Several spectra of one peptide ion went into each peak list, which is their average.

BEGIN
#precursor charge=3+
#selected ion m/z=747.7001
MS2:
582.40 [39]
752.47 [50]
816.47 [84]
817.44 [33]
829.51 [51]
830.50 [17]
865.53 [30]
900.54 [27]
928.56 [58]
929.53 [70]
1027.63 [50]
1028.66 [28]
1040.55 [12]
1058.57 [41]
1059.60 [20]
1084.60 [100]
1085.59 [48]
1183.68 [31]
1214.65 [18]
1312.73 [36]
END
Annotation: 1084.60 = b(11) | 816.47 = y(7) | 929.53 = y(8) | 928.56 = b(9) | 829.51 = b(8) | 1027.63 = b(10) | 1058.57 = y(9) | 582.40 = y(5) | 1312.73 = b(13) | 817.44 = y(7) isotope | 1183.68 = b(12) | 1028.66 = b(10) isotope | 900.54 = a(9) | 1059.60 = y(9) isotope | 1214.65 = y(11) | 1040.55 = y(9)-H2O
Peptide call: ALFESHGSVVGVELSM[Oxidation]YSANK [confident, 99%]
PTMs: oxidation on M16 | Chemical formula: C98H153N25O33S | Bond coverage: 8 of 20 | Residues whose order the peaks leave open: A1-S8, S15-M16, Y17-K21

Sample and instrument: The sample was sourced from Zea mays. Fragment ions were generated by HCD. The fragment scans are low resolution (about ±0.5 m/z).